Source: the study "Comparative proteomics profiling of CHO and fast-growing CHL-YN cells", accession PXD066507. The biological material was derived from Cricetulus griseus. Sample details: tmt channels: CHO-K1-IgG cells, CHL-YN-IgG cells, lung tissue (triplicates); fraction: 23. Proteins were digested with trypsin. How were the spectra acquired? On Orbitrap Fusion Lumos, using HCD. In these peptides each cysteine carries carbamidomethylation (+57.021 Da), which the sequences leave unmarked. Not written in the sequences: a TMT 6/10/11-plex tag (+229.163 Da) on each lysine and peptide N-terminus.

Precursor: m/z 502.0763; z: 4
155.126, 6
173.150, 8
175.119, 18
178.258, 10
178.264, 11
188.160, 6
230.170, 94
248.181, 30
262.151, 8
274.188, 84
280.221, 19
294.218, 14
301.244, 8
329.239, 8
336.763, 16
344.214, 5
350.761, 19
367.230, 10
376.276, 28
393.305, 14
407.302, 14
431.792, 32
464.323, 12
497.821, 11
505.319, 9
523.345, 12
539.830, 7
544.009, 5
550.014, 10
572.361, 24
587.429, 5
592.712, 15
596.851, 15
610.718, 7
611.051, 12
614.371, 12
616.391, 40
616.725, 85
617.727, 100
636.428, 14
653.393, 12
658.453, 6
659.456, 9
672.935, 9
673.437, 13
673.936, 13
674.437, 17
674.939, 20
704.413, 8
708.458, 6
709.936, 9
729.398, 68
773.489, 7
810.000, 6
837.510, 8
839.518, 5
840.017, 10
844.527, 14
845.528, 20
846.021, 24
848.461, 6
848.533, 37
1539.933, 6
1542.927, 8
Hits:
1. KLLNTDKEK (very high, 99%)
Modified residues: only the fixed ones; Molecular formula: C79[13C]16H165N17[15N]4O24; Monoisotopic mass: 2004.2755 Da; Precursor mass error: +0.3 ppm; Bonds covered: 7 of 8; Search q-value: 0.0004
Peak annotations:
155.126, 6 [?]
173.150, 8 [?]
175.119, 18 [?]
178.258, 10 [?]
178.264, 11 [?]
188.160, 6 [?]
230.170, 94 [tag ion]
248.181, 30 [?]
262.151, 8 [?]
274.188, 84 [?]
280.221, 19 [?]
294.218, 14 [b1^2+]
301.244, 8 [?]
329.239, 8 [?]
336.763, 16 [?]
344.214, 5 [?]
350.761, 19 [b2^2+]
367.230, 10 [?]
376.276, 28 [y1]
393.305, 14 [?]
407.302, 14 [b3^2+]
431.792, 32 [y3^2+]
464.323, 12 [b4^2+]
497.821, 11 [p-NH3^4+]
505.319, 9 [y2]
523.345, 12 [?]
539.830, 7 [y5^2+]
544.009, 5 [b8^3+]
550.014, 10 [?]
572.361, 24 [b6^2+]
587.429, 5 [b1]
592.712, 15 [?]
596.851, 15 [y6^2+]
610.718, 7 [?]
611.051, 12 [?]
614.371, 12 [?]
616.391, 40 [?]
616.725, 85 [?]
617.727, 100 [?]
636.428, 14 [?]
653.393, 12 [y7^2+]
658.453, 6 [?]
659.456, 9 [?]
672.935, 9 [?]
673.437, 13 [?]
673.936, 13 [?]
674.437, 17 [?]
674.939, 20 [?]
704.413, 8 [?]
708.458, 6 [?]
709.936, 9 [y8^2+]
729.398, 68 [?]
773.489, 7 [?]
810.000, 6 [?]
837.510, 8 [?]
839.518, 5 [?]
840.017, 10 [?]
844.527, 14 [?]
845.528, 20 [?]
846.021, 24 [?]
848.461, 6 [?]
848.533, 37 [?]
1539.933, 6 [?]
1542.927, 8 [?]